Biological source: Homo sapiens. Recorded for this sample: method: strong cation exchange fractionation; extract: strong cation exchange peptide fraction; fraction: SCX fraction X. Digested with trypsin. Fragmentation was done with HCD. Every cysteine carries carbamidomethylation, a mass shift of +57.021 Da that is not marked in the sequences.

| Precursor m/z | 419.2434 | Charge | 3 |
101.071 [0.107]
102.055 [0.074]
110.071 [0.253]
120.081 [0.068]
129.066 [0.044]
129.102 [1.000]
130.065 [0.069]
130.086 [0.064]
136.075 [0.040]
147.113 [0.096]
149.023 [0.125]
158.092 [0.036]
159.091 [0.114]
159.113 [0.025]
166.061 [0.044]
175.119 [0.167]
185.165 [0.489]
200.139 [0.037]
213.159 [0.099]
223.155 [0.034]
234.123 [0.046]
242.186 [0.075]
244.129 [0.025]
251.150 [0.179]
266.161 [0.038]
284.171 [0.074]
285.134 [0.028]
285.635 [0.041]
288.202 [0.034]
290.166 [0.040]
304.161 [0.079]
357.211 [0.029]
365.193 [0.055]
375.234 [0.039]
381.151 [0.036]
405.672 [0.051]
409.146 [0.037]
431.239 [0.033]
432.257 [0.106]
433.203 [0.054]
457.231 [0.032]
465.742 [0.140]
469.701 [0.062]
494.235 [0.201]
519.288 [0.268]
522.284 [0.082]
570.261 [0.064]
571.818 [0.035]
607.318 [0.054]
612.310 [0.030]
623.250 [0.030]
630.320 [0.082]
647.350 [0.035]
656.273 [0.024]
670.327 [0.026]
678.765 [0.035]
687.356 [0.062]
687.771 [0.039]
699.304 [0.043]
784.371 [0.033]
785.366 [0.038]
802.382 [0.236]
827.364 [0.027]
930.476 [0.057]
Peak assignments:
- 147.113: y1 +K
- 284.171: y2 +H
- 431.239: y3 +F
- 687.356: y5 +QQ
- 802.382: y6 +N(deam)
- 930.476: y7 +K
- 465.742: y7^2
- 522.284: y8^2 +I
- 571.818: y9^2 +V
- 213.159: b2 +LV
- 129.102: y1-H2O
- 130.086: y1-NH3
- 266.161: y2-H2O
- 670.327: y5-NH3
- 457.231: y7-NH3^2
- 185.165: a2
- 357.211: int. IKN(deam)
- 101.071: imm. Q
- 110.071: imm. H
- 120.081: imm. F
Call: LVIKN(deam)QQFHK [0.95]
Formula: C58H94N16O15 | Error: -0.1 ppm | Matched intensity: 52% | Backbone bonds with an ion: 8 of 9 | Source protein: Non-POU domain-containing octamer-binding protein (NONO, Q15233) | Taxon: Homo sapiens | Precursor neutral mass: 1254.708 Da